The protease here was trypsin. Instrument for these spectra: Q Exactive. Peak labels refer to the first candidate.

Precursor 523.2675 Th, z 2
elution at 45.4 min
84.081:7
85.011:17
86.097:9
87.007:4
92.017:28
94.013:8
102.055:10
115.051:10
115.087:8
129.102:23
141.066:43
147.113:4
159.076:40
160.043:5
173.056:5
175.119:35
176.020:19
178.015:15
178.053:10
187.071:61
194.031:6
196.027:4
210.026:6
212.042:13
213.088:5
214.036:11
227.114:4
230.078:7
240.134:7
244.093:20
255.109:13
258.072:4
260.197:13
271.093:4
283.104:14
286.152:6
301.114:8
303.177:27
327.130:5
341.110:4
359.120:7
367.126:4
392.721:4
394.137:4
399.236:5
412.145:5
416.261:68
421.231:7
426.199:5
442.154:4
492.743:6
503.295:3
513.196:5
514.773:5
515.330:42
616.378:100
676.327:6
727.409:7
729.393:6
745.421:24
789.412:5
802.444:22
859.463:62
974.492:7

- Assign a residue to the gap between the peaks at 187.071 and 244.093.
  The separation is 57.022, consistent with glycine (G) at residue mass 57.021.

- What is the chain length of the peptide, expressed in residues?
  10 amino acid residues.

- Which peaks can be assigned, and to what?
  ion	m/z
imm(L/I)	86.097
imm(E)	102.055
GG internal	115.051
a2	159.076
DG internal	173.056
y1	175.119
b2	187.071
DGG internal	230.078
b3	244.093
b4-18	283.104
y2-17	286.152
b4	301.114
y2	303.177
DGGE internal	359.120
y7-18^2	392.721
y3-17	399.236
b5-18	412.145
y3	416.261
y8-18^2	421.231
b6-18	513.196
y4	515.330
y5	616.378
y6-18	727.409
y6	745.421
y7	802.444
y8	859.463
y9	974.492

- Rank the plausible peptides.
  ADGGETVLQR
Estimated probability: 99%

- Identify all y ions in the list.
  y1, y2, y3, y4, y5, y6, y7, y8 and y9.

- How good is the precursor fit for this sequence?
  Error in ppm: +0.4 (calculated m/z 523.2673).

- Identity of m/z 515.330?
  The peak at m/z 515.330 is the ion y4, which here means the last 4 residues (VLQR), charge 1+.

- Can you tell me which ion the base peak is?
  For m/z 616.378, the assignment is y5: the last 5 residues (TVLQR), charge 1+.